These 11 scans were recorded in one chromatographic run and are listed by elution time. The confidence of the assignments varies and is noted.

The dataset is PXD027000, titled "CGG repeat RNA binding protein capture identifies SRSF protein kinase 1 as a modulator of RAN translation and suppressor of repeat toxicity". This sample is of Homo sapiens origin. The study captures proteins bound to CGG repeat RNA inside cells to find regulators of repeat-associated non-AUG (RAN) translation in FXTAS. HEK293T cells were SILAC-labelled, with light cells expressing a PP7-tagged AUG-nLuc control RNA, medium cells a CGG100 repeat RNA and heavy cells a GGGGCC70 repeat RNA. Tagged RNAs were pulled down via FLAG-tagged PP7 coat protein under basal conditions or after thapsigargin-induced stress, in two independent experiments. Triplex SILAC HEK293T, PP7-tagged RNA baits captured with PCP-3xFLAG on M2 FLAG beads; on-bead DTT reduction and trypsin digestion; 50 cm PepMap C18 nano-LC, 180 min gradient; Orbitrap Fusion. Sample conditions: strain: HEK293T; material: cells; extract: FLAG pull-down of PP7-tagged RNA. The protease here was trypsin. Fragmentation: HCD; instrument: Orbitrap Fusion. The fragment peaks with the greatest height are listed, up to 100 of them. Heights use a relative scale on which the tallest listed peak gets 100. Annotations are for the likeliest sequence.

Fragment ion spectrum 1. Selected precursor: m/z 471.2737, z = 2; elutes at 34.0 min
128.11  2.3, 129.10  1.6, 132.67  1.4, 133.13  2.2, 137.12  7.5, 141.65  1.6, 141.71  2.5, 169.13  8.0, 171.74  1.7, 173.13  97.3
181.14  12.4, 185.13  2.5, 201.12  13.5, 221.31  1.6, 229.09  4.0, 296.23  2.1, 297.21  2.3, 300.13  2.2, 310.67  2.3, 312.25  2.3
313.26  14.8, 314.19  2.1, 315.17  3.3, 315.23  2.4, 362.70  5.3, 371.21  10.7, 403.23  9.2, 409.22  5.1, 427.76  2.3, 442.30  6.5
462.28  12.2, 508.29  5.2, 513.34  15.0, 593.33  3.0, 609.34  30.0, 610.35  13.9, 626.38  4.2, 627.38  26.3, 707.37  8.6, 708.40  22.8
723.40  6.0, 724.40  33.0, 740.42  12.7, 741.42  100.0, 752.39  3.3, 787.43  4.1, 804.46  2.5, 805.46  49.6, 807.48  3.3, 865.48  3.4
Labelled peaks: 181.14 -> y1 | 313.26 -> y2 | 442.30 -> y3 | 513.34 -> y4 | 627.38 -> y5 | 314.19 -> y5(2+) | 741.42 -> y6 | 371.21 -> y6(2+) | 427.76 -> y7(2+) | 201.12 -> b2 | 315.17 -> b3 | 296.23 -> y2-NH3 | 610.35 -> y5-NH3 | 724.40 -> y6-NH3 | 362.70 -> y6-NH3(2+) | 173.13 -> a2 | 229.09 -> int(NN) | 300.13 -> int(NNA)
Match: SINNAEK[Label:2H(4)]R[Label:13C(6)] (prob. 99%)
Formula: C31[13C]6H62[2H]4N14O14 | Calculated mass: 940.5335 Da | Explained intensity: 62% | Bond coverage: 7 of 7 | Protein: Small ribosomal subunit protein uS8 (RPS15A, P62244)

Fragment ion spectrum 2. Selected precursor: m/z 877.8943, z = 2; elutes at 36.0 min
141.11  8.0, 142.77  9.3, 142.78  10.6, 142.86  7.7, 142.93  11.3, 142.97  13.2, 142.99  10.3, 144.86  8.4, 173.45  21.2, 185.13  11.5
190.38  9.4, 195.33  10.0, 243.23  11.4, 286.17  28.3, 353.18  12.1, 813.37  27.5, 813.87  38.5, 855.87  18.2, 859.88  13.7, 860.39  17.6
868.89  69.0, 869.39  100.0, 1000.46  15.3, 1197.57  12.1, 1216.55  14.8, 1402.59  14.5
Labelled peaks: 185.13 -> y1 | 286.17 -> y2 | 1000.46 -> y9 | 1216.55 -> y11 | 1402.59 -> y13 | 813.37 -> y15(2+) | 353.18 -> b3 | 868.89 -> p-H2O(2+) | 869.39 -> p-NH3(2+) | 813.87 -> y15(2+) iso1
Match: EGR[Label:13C(6)15N(4)]GESENAGTNQETR[Label:13C(6)15N(4)] (prob. 85%)
Formula: C53[13C]12H107N17[15N]8O31 | Calculated mass: 1753.7730 Da | Explained intensity: 63% | Bond coverage: 6 of 15 | Protein: Serine/arginine-rich splicing factor 4 (SRSF4, Q08170)

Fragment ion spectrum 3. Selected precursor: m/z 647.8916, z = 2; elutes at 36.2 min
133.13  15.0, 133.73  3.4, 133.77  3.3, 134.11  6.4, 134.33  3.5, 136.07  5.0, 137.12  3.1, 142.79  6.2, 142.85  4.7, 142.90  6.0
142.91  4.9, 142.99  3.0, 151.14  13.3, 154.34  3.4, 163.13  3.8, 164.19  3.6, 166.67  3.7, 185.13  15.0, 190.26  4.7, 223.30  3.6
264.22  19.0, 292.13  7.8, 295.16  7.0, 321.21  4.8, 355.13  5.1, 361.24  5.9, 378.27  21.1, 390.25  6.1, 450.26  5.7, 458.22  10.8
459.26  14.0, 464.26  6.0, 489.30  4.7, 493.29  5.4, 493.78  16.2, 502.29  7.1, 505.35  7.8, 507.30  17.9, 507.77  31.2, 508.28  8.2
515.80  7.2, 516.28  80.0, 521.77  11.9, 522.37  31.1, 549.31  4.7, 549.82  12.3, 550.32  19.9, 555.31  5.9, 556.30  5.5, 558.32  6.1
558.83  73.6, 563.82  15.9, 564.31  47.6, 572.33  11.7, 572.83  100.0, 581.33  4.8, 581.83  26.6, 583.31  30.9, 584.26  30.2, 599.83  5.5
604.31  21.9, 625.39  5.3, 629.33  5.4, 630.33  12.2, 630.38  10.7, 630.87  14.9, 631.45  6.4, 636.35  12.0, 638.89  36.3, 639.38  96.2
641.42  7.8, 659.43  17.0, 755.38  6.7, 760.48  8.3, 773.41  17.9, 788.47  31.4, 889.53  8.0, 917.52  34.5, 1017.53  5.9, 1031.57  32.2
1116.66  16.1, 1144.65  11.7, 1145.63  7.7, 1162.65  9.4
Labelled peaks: 151.14 -> y1 | 264.22 -> y2 | 378.27 -> y3 | 636.35 -> y5 | 773.41 -> y6 | 390.25 -> b3 | 522.37 -> b4 | 659.43 -> b5 | 788.47 -> b6 | 917.52 -> b7 | 459.26 -> b7(2+) | 1031.57 -> b8 | 516.28 -> b8(2+) | 1144.65 -> b9 | 572.83 -> b9(2+) | 133.13 -> y1-H2O | 134.11 -> y1-NH3 | 361.24 -> y3-NH3 | 489.30 -> y4-H2O | 558.32 -> y9-NH3(2+) | 505.35 -> b4-NH3 | 641.42 -> b5-H2O | 321.21 -> b5-H2O(2+) | 450.26 -> b7-H2O(2+) | 507.77 -> b8-NH3(2+) | 563.82 -> b9-H2O(2+) | 564.31 -> b9-NH3(2+) | 760.48 -> a6 | 1116.66 -> a9 | 638.89 -> p-H2O(2+) | 639.38 -> p-NH3(2+)
Match: R[Label:13C(6)]LNK[Label:2H(4)]HEENLK[Label:2H(4)] (prob. 99%)
Formula: C48[13C]6H85[2H]8N19O17 | Calculated mass: 1293.7700 Da | Explained intensity: 58% | Bond coverage: 7 of 9 | Protein: Large ribosomal subunit protein uL29 (RPL35, P42766)

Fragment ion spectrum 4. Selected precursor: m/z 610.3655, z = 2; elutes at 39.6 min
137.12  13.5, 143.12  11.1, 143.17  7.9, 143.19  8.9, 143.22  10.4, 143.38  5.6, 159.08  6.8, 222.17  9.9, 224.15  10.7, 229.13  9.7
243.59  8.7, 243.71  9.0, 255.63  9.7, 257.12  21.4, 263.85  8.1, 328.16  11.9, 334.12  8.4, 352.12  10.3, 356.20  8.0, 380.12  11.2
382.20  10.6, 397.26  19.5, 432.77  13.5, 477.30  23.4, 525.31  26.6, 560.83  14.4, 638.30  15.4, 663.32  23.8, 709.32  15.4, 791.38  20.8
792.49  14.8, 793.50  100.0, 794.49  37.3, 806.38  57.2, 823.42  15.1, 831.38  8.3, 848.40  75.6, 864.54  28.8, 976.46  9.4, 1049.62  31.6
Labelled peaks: 222.17 -> y2 | 477.30 -> y5 | 793.50 -> y8 | 397.26 -> y8(2+) | 864.54 -> y9 | 432.77 -> y9(2+) | 1049.62 -> y12 | 525.31 -> y12(2+) | 560.83 -> y13(2+) | 143.12 -> a2 | 257.12 -> int(AGGA)
Match: VAGGAAPSK[Label:2H(4)]PASAK[Label:2H(4)] (prob. 85%)
Formula: C52H82[2H]8N16O17 | Calculated mass: 1218.7172 Da | Explained intensity: 39% | Bond coverage: 6 of 13 | Protein: Nucleolar and coiled-body phosphoprotein 1 (NOLC1, Q14978)

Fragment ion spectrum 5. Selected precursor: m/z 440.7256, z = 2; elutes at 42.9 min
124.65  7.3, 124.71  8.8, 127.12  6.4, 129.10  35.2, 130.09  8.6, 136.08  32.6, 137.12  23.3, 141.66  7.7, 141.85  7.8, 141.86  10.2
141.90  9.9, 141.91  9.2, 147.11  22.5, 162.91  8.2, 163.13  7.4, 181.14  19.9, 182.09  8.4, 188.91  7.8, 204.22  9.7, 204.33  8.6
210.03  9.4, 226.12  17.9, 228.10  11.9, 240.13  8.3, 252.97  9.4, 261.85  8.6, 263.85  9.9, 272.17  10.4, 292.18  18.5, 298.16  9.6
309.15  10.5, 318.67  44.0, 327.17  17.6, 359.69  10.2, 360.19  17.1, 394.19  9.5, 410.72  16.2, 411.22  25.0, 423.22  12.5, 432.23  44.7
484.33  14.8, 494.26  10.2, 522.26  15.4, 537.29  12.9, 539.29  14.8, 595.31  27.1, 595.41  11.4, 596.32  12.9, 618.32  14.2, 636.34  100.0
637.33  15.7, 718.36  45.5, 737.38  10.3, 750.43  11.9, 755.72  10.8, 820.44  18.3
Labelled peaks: 292.18 -> y2 | 423.22 -> y3 | 494.26 -> y4 | 595.31 -> y5 | 298.16 -> y5(2+) | 137.12 -> y1-H2O
Match: EGVTAMHK[Label:13C(6)15N(2)] (prob. 70%)

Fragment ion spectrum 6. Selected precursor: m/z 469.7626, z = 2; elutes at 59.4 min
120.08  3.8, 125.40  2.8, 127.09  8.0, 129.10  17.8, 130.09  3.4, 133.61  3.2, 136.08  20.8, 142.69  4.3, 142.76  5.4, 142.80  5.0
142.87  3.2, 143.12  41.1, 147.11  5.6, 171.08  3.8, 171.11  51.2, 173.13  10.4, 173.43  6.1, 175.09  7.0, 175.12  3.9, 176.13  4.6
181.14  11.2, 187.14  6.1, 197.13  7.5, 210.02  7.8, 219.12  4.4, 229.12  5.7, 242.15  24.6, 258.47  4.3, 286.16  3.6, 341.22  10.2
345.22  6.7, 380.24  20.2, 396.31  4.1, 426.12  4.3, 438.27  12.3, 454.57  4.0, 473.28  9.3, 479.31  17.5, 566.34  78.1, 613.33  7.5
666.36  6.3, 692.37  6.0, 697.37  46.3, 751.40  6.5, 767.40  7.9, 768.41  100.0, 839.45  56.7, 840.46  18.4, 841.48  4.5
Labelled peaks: 181.14 -> y1 | 380.24 -> y3 | 566.34 -> y5 | 697.37 -> y6 | 768.41 -> y7 | 839.45 -> y8 | 171.11 -> b2 | 242.15 -> b3 | 143.12 -> a2
Match: VAAMSVAQR[Label:13C(6)] (prob. 99%)
Formula: C32[13C]6H69N13O12S | Calculated mass: 937.5111 Da | Explained intensity: 60% | Bond coverage: 6 of 8 | Protein: ATP-dependent RNA helicase DHX15 (DHX15, O43143)

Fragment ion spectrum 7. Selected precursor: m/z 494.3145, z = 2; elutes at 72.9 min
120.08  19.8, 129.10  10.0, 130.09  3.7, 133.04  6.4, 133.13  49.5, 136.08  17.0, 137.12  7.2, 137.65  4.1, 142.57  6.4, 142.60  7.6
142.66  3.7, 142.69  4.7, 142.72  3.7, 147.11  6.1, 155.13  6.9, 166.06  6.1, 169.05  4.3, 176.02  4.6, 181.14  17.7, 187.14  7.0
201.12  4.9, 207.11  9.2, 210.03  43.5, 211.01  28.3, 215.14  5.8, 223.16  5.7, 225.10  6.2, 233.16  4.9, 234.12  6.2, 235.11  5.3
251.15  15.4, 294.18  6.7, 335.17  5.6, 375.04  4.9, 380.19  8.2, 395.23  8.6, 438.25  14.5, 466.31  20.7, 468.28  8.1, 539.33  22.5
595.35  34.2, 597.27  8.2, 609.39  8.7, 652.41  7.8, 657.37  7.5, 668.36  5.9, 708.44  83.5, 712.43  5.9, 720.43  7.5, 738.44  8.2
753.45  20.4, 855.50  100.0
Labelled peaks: 181.14 -> y1 | 466.31 -> y4 | 595.35 -> y5 | 708.44 -> y6 | 855.50 -> y7 | 120.08 -> F immonium
Match: K[Label:2H(4)]FLEATLR[Label:13C(6)] (prob. 99%)
Formula: C39[13C]6H72[2H]4N12O12 | Calculated mass: 986.6158 Da | Explained intensity: 38% | Bond coverage: 5 of 7 | Protein: Glutaminyl-peptide cyclotransferase-like protein (QPCTL, Q9NXS2)

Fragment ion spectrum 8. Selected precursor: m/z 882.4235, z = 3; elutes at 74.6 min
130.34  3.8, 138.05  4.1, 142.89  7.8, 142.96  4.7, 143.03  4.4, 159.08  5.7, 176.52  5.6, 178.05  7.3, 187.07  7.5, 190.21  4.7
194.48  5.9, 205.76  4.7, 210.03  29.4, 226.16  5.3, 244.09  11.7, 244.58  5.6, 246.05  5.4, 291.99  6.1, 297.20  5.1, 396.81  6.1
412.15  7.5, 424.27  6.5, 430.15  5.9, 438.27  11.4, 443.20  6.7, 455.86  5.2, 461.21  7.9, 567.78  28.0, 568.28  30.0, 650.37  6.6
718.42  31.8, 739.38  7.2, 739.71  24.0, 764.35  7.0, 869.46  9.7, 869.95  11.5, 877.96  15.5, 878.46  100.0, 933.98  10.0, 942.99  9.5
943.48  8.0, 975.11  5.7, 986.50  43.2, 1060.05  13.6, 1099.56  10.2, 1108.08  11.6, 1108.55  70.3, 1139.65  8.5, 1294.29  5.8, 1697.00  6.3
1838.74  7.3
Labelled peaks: 424.27 -> y4 | 650.37 -> y6 | 878.46 -> y17(2+) | 942.99 -> y18(2+) | 986.50 -> y19(2+) | 1060.05 -> y20(2+) | 1108.55 -> y21(2+) | 187.07 -> b2 | 244.09 -> b3 | 430.15 -> b5 | 869.46 -> y17-H2O(2+) | 869.95 -> y17-NH3(2+) | 933.98 -> y18-H2O(2+) | 1099.56 -> y21-H2O(2+) | 412.15 -> b5-H2O | 159.08 -> a2
Match: GEGDAPFSEPGTTSTQR[Label:13C(6)]PSSPETATK[Label:2H(4)] (prob. 90%)
Formula: C103[13C]6H167[2H]4N31O45 | Calculated mass: 2644.2498 Da | Explained intensity: 49% | Bond coverage: 9 of 25 | Protein: Serine/arginine repetitive matrix protein 2 (SRRM2, Q9UQ35)

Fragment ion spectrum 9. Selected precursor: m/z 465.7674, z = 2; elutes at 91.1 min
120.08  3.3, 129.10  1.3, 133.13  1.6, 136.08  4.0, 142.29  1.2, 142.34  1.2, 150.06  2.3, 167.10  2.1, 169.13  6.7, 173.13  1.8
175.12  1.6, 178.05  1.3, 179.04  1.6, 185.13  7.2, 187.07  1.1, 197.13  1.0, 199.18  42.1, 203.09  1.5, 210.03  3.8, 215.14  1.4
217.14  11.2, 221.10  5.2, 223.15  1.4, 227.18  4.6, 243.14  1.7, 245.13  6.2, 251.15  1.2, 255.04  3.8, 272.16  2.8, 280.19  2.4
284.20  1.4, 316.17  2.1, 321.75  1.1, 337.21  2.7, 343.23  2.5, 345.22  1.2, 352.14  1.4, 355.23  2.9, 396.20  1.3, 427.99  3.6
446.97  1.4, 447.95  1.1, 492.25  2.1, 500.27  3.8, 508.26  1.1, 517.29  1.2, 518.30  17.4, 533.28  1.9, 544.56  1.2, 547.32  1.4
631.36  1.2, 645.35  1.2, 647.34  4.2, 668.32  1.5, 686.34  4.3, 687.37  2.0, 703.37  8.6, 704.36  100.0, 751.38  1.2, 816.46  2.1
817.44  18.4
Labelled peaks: 185.13 -> y1 | 355.23 -> y3 | 518.30 -> y4 | 647.34 -> y5 | 704.36 -> y6 | 817.44 -> y7 | 227.18 -> b2 | 284.20 -> b3 | 686.34 -> y6-H2O | 199.18 -> a2 | 187.07 -> int(GE) | 136.08 -> Y immonium
Match: LIGEYGLR[Label:13C(6)15N(4)] (prob. 99%)
Formula: C36[13C]6H69N7[15N]4O12 | Calculated mass: 929.5210 Da | Explained intensity: 64% | Bond coverage: 6 of 7 | Protein: Small ribosomal subunit protein uS4 (RPS9, P46781)

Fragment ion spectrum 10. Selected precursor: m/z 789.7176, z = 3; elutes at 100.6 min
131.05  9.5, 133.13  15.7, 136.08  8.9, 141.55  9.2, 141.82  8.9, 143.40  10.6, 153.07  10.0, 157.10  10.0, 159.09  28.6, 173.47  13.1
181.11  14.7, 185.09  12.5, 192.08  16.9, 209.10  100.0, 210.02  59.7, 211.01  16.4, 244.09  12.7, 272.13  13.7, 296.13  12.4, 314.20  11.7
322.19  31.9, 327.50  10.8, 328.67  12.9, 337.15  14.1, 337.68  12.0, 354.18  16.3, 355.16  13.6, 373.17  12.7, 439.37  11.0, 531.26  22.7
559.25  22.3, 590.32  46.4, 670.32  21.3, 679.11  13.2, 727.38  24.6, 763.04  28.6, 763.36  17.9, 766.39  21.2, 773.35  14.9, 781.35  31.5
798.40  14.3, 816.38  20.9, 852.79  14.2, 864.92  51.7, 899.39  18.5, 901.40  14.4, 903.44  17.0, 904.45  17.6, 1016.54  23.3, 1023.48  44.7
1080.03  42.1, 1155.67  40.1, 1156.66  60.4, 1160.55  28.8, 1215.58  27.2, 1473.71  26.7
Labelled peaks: 670.32 -> y5 | 899.39 -> y7 | 1160.55 -> y9 | 1473.71 -> y12 | 1080.03 -> y18(2+) | 209.10 -> b2 | 322.19 -> b3 | 781.35 -> b7 | 1023.48 -> b9 | 133.13 -> y1-H2O | 181.11 -> a2
Match: AHLSENELEALEK[Label:2H(4)]NDMEQMK[Label:2H(4)] (prob. 90%)
Formula: C97H151[2H]8N27O37S2 | Calculated mass: 2366.1334 Da | Explained intensity: 30% | Bond coverage: 8 of 19 | Protein: RNA-binding protein 10 (RBM10, P98175)

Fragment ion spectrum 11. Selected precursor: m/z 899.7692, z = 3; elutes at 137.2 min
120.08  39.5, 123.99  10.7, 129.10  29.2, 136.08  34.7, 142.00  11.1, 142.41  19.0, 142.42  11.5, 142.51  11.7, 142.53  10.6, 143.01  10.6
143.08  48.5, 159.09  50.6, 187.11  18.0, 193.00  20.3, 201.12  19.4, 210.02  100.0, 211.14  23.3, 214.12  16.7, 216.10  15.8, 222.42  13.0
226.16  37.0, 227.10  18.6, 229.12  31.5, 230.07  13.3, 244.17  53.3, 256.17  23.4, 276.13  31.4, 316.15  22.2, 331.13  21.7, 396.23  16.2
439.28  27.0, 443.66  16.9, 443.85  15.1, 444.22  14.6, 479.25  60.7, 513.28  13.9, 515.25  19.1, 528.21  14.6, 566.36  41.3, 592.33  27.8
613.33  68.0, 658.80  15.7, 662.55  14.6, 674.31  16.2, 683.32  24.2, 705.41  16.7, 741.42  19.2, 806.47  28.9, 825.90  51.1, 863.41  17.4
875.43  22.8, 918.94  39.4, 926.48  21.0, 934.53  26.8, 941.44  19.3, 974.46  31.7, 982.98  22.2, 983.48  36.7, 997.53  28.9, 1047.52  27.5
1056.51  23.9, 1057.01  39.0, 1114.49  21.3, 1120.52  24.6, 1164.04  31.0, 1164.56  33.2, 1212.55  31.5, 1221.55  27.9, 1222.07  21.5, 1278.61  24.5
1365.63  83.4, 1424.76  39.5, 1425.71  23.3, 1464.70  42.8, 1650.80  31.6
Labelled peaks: 226.16 -> y2 | 439.28 -> y4 | 1278.61 -> y11 | 1365.63 -> y12 | 683.32 -> y12(2+) | 1464.70 -> y13 | 1650.80 -> y14 | 825.90 -> y14(2+) | 875.43 -> y15(2+) | 918.94 -> y16(2+) | 982.98 -> y17(2+) | 1056.51 -> y18(2+) | 1120.52 -> y20(2+) | 1164.04 -> y21(2+) | 1221.55 -> y22(2+) | 143.08 -> b2 | 256.17 -> b3 | 515.25 -> b6 | 1047.52 -> b11 | 674.31 -> y12-H2O(2+) | 974.46 -> y17-NH3(2+) | 1212.55 -> y22-H2O(2+) | 216.10 -> int(SGA) | 276.13 -> int(GAF) | 316.15 -> int(LDS) | 331.13 -> int(DSGA) | 120.08 -> F immonium | 159.09 -> W immonium | 983.48 -> y17(2+) iso1 | 1057.01 -> y18(2+) iso1
Match: AALDSGAFQSVWVSTDHDEIENVAK[Label:13C(6)15N(2)] (prob. 99%)
Formula: C111[13C]6H177N29[15N]2O42 | Calculated mass: 2696.2809 Da | Explained intensity: 47% | Bond coverage: 15 of 24 | Protein: N-acylneuraminate cytidylyltransferase (CMAS, Q8NFW8)